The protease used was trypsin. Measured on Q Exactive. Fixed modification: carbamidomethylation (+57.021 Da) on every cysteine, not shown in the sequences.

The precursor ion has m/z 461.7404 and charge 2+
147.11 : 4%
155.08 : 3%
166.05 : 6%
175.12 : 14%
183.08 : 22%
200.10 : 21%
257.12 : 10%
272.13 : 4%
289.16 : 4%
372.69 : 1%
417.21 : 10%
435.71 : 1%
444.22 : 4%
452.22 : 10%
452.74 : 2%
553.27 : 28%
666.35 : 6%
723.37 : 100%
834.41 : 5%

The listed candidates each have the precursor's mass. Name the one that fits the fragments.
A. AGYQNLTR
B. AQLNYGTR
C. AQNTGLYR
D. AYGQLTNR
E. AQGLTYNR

Answer: E
Matched b and y fragment ions: 1 for A, 3 for B, 3 for C, 2 for D and 8 for E.

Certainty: confident, 99%
Assignments: 175.12 -> y1, 289.16 -> y2, 452.22 -> y3, 553.27 -> y4, 666.35 -> y5, 723.37 -> y6, 200.10 -> b2, 257.12 -> b3, 272.13 -> y2-NH3, 834.41 -> y7-NH3, 417.21 -> y7-H2O²⁺, 183.08 -> b2-NH3, 452.74 -> p-H2O²⁺